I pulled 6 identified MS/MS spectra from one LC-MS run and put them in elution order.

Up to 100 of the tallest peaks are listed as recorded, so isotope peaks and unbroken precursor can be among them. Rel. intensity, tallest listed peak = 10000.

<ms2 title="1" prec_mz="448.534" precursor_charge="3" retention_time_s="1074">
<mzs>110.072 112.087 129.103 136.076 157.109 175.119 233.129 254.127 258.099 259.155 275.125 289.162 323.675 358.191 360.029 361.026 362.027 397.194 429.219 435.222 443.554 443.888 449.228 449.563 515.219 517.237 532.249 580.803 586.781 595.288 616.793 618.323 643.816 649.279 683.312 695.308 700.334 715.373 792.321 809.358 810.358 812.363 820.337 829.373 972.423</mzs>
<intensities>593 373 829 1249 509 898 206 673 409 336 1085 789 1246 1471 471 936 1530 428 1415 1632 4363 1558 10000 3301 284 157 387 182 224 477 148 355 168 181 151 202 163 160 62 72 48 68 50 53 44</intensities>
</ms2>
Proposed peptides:
1. HHPYNYQDNR, 99%
Interpreted peaks: 136.076: immonium Y; 275.125: b2; 175.119: y1; 289.162: y2; 110.072: immonium H; 157.109: y1-H2O; 532.249: y4; 112.087: immonium R-NH3; 515.219: y4-NH3; 695.308: y5; 649.279: b5; 517.237: b4-H2O; 809.358: y6; 812.363: b6; 792.321: y6-NH3; 810.358: y6 isotope; 972.423: y7

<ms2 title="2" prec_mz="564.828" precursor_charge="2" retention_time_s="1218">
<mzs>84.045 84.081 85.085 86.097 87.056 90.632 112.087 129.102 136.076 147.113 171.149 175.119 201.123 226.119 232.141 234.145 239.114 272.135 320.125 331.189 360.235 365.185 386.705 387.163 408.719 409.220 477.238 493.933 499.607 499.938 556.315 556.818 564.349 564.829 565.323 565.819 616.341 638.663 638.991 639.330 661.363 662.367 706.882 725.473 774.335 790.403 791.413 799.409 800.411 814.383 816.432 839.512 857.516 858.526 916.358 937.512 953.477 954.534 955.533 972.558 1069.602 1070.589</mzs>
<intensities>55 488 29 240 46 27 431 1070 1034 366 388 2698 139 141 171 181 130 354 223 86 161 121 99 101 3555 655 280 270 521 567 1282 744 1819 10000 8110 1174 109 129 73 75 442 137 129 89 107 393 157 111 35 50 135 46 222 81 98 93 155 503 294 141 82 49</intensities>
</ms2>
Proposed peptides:
1. RDKIIVNDR, 99%
Interpreted peaks: 564.829: parent²⁺; 175.119: y1; 556.315: parent-NH3²⁺; 556.818: parent-NH3²⁺ isotope; 954.534: b8; 84.081: immonium K-NH3; 112.087: immonium R-NH3; 272.135: b2; 955.533: b8 isotope; 86.097: immonium L/I; 857.516: y7; 972.558: y8; 616.341: y5; 387.163: y3-NH3; 937.512: b8-NH3; 725.473: b6; 858.526: y7 isotope; 87.056: immonium N; 839.512: b7; 85.085: immonium K-NH3 isotope

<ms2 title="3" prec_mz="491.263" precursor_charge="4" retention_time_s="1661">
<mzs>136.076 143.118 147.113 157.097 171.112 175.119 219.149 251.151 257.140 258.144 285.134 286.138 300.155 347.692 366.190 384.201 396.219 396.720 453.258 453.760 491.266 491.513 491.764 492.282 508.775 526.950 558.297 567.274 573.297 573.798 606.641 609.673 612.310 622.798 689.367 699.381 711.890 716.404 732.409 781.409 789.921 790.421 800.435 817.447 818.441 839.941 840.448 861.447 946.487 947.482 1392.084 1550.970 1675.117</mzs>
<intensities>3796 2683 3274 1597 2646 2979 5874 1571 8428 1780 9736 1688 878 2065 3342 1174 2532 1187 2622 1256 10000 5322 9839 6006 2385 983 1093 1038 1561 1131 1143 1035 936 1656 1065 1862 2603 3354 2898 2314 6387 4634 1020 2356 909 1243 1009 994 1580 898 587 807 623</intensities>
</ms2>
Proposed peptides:
1. HFVGPRPPQETGERLNK, 99%
Interpreted peaks: 491.266: parent⁴⁺; 491.764: parent⁴⁺ 2nd isotope; 285.134: b2; 257.140: a2; 789.921: y14²⁺; 491.513: parent⁴⁺ isotope; 790.421: y14²⁺ isotope; 716.404: y6; 366.190: b3-H2O; 147.113: y1; 396.219: b7²⁺; 508.775: b9²⁺; 817.447: y7; 781.409: y14-NH3²⁺; 347.692: b6²⁺; 699.381: y6-NH3; 258.144: a2 isotope; 286.138: b2 isotope; 157.097: VG internal; 946.487: y8; 573.297: b10²⁺; 396.720: b7²⁺ isotope; 384.201: b3; 573.798: b10²⁺ isotope; 800.435: y7-NH3; 526.950: y14³⁺; 947.482: y8 isotope

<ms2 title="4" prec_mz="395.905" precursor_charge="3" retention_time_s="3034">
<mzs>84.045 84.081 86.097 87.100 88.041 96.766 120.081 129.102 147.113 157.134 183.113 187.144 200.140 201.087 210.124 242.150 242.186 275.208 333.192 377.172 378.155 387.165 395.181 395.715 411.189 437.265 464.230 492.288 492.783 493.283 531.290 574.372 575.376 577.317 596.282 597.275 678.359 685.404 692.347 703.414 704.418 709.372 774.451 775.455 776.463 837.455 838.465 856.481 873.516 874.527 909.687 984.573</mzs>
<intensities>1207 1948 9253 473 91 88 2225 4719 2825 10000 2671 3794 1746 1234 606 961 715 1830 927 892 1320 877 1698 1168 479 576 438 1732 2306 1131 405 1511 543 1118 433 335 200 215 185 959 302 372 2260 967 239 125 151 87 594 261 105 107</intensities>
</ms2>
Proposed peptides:
1. ALQVAEWLKK, 99%
Interpreted peaks: 157.134: a2; 86.097: immonium L/I; 129.102: y1-H2O; 147.113: y1; 492.783: y8-NH3²⁺; 774.451: y6; 84.081: immonium K-NH3; 275.208: y2; 492.288: y8-H2O²⁺; 574.372: y4; 201.087: AE internal; 84.045: immonium E-H2O; 493.283: y8-NH3²⁺ isotope; 775.455: y6 isotope; 242.150: LQ internal; 703.414: y5; 387.165: AEW internal; 242.186: LK internal; 873.516: y7; 437.265: y7²⁺; 575.376: y4 isotope; 87.100: immonium L/I isotope; 704.418: y5 isotope; 874.527: y7 isotope; 776.463: y6 2nd isotope; 685.404: y5-H2O

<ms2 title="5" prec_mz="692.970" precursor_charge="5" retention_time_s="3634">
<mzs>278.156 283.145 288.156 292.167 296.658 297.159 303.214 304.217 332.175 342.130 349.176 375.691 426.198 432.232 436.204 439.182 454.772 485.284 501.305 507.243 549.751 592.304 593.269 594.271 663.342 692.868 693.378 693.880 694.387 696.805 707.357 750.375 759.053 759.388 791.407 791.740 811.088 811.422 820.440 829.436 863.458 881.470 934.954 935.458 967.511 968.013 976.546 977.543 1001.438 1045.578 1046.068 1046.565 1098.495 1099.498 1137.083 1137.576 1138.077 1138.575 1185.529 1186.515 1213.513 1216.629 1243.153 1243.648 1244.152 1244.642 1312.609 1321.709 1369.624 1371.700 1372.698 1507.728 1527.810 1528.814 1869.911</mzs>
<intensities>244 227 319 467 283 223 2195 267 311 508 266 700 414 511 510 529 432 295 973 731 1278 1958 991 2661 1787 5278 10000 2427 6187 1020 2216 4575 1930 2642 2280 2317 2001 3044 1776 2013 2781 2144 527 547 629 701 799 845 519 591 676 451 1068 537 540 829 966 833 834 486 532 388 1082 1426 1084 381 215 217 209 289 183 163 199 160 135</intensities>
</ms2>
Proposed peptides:
1. VLYKLPGHAGSINEVAFHPDEPIILSASSDKR, 90%
Interpreted peaks: 750.375: y7; 863.458: y8; 759.388: b21³⁺ isotope; 791.740: b22³⁺ isotope; 791.407: b22³⁺; 303.214: y2; 592.304: y5; 759.053: b21³⁺; 663.342: y6; 1243.648: b23²⁺ isotope; 1244.152: b23²⁺ 2nd isotope; 1243.153: b23²⁺; 977.543: y9 isotope; 976.546: y9; 968.013: b18²⁺ isotope; 375.691: y7²⁺; 967.511: b18²⁺; 439.182: PDEP internal; 432.232: y8²⁺; 342.130: PDE internal; 292.167: YK internal; 454.772: b8²⁺; 332.175: y6²⁺; 296.658: y5²⁺; 304.217: y2 isotope; 297.159: y5²⁺ isotope; 1527.810: y14; 1528.814: y14 isotope

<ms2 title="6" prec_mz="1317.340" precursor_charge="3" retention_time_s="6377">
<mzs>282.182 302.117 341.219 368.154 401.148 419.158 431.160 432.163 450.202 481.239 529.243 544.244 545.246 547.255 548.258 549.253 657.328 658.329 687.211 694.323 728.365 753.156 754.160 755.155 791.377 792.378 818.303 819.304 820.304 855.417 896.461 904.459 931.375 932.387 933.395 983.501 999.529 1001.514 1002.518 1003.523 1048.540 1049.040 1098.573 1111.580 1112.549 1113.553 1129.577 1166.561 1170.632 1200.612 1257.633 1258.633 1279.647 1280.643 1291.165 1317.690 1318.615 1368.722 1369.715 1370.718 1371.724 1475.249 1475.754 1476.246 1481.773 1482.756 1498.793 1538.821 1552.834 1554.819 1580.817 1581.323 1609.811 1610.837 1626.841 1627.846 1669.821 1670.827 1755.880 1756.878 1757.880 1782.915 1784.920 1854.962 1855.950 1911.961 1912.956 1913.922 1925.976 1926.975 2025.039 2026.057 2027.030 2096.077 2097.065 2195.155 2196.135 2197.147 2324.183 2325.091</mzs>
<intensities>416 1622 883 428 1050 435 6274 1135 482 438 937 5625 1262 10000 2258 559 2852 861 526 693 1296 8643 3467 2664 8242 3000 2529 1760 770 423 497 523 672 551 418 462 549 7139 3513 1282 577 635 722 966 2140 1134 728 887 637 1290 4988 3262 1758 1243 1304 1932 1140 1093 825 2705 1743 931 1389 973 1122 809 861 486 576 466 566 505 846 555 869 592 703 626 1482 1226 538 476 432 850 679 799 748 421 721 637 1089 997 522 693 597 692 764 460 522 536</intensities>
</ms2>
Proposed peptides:
1. (ac)-MQEIIASVDHIKFDLEIAVEQQLGAQPLPFPGMDK, 99%
Interpreted peaks: 547.255: y5; 791.377: y7; 1001.514: y9; 431.160: b3; 544.244: b4; 1257.633: y12; 1002.518: y9 isotope; 1258.633: y12 isotope; 792.378: y7 isotope; 657.328: b5; 1370.718: y13; 548.258: y5 isotope; 1112.549: y10-NH3; 1279.647: b11; 1371.724: y13 isotope; 302.117: b2; 1755.880: y16; 1475.754: b26²⁺ isotope; 728.365: b6; 1200.612: y11; 1003.523: y9 2nd isotope; 545.246: b4 isotope; 1280.643: b11 isotope; 1756.878: y16 isotope; 432.163: b3 isotope; 1113.553: y10-NH3 isotope; 2025.039: b17; 401.148: PGMD internal; 2026.057: b17 isotope; 1476.246: b26²⁺ 2nd isotope; 529.243: y5-H2O; 1475.249: b26²⁺; 1166.561: b10; 1626.841: y15; 658.329: b5 isotope; 1498.793: y14; 1854.962: y17; 1609.811: y15-NH3; 1911.961: b16; 1912.956: b16 isotope; 1129.577: y10; 1925.976: y18; 1669.821: b14; 694.323: y6; 2096.077: b18; 2195.155: b19; 1855.950: y17 isotope; 1926.975: y18 isotope; 1049.040: b18²⁺ isotope; 1670.827: b14 isotope; 2097.065: b18 isotope; 1627.846: y15 isotope; 1048.540: b18²⁺; 1757.880: y16 2nd isotope; 904.459: y8; 2324.183: b20; 896.461: b8-H2O; 450.202: y4; 1782.915: b15; 1554.819: b13; 983.501: y9-H2O

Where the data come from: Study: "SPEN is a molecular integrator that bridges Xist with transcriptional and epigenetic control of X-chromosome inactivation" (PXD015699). The sample originates from Mus musculus. Conditions of this sample: material: nuclear extract; extract: GFP-trap immunoprecipitate. Protein digestion was performed with trypsin. Acquired on Q Exactive HF-X with HCD.